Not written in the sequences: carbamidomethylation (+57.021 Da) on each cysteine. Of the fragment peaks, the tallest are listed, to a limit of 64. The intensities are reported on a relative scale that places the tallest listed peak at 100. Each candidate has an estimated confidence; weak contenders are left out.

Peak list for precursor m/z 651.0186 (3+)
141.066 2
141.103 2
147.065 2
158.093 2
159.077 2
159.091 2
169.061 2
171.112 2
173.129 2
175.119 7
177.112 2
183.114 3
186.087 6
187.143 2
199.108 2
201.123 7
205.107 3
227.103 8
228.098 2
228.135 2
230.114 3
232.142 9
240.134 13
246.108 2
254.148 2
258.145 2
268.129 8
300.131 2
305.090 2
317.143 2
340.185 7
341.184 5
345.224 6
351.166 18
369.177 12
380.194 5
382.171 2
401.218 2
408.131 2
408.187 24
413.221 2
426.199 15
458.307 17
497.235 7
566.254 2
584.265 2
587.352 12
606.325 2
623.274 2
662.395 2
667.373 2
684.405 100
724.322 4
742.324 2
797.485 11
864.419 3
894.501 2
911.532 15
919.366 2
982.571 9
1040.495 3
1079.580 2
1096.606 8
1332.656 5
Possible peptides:
1. (-17.03)-QGVTGASGTLNANLPELLGR (near certain)
Molecular formula: C83H139N25O29
Monoisotopic mass: 1950.0171 Da
Precursor mass error: +8.7 ppm
Intensity explained: 90%
Bond coverage: 16 of 19
Protein match: Tryptophan synthase (SMACR_08139, A0A8S8ZDN7)
Residues: 180-199
Taxon: Sordaria macrospora
Measured neutral mass: 1950.034 Da
Residues whose order the peaks leave open: Q1-G2, G8-L10
Assigned peaks:
| m/z | ion |
|---|---|
| 175.119 | y1 |
| 232.142 | y2 |
| 345.224 | y3 |
| 458.307 | y4 |
| 587.352 | y5 |
| 684.405 | y6 |
| 797.485 | y7 |
| 911.532 | y8 |
| 982.571 | y9 |
| 1096.606 | y10 |
| 169.061 | b2 |
| 268.129 | b3 |
| 369.177 | b4 |
| 426.199 | b5 |
| 497.235 | b6 |
| 584.265 | b7 |
| 1040.495 | b12 |
| 158.093 | y1-NH3 |
| 667.373 | y6-NH3 |
| 894.501 | y8-NH3 |
| 1079.580 | y10-NH3 |
| 351.166 | b4-H2O |
| 408.187 | b5-H2O |
| 566.254 | b7-H2O |
| 623.274 | b8-H2O |
| 724.322 | b9-H2O |
| 141.066 | a2 |
| 240.134 | a3 |
| 341.184 | a4 |
| 159.077 | internal TG |
| 171.112 | internal LG |
| 173.129 | internal VT-CO |
| 183.114 | internal VT-H2O |
| 186.087 | internal NA |
| 199.108 | internal PE-CO |
| 201.123 | internal VT |
| 227.103 | internal PE |
| 228.098 | internal SGT-H2O |
| 228.135 | internal LN |
| 230.114 | internal TGA |
| 246.108 | internal SGT |
| 258.145 | internal GVT |
| 300.131 | internal NAN |
| 317.143 | internal TGAS |
| 340.185 | internal LPE |

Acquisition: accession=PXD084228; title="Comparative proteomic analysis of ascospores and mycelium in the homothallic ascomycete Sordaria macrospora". The sample originates from Sordaria macrospora. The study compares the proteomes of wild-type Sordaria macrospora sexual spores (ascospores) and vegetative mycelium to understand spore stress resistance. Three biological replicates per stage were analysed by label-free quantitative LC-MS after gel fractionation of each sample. The sample: genotype: wild type; medium: SWG medium. Enzyme used for proteolysis: trypsin. The fragmentation method was HCD, and the measurements were made on Q Exactive HF.